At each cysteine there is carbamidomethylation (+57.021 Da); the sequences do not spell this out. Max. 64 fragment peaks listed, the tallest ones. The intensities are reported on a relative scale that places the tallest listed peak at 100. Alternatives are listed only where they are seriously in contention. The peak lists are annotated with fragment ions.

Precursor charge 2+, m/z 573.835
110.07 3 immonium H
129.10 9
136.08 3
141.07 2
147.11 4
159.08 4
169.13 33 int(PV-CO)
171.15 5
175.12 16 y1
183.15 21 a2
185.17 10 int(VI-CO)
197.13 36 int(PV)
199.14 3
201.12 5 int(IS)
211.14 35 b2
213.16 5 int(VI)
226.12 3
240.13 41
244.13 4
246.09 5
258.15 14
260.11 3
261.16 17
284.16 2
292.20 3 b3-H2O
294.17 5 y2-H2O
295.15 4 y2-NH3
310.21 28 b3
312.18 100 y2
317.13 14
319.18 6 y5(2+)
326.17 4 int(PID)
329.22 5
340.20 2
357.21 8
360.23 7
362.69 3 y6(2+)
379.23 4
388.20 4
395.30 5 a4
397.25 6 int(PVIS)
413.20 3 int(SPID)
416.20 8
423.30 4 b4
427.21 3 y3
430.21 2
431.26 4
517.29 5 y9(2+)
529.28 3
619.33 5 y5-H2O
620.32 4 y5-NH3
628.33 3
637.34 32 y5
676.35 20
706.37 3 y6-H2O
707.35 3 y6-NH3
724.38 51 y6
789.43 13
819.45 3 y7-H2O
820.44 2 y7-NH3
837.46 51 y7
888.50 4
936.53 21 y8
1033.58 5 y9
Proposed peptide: LPVISPIDHR
Certainty: 50%
Next best: IPVISPIDHR - 50%
I/L variants: identical fragment masses.
Likely co-fragmented peptide: GTVVIGGMAVNK/2 at m/z 573.32, with 147.11: y1, 159.08: b2, 258.15: b3, 261.16: y2, 357.21: b4, 360.23: y3, 431.26: y4, 676.35: y7, 789.43: y8, 888.50: y9

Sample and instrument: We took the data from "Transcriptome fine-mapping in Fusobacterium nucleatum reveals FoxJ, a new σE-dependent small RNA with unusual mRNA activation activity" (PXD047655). The sample under study is from Fusobacterium nucleatum subsp. nucleatum ATCC 23726. Recorded for this sample: strain: ATCC 23726; material: cells; genome: NZ_CP028109.1. Protein cleavage by trypsin. Instrument: Orbitrap Fusion, HCD.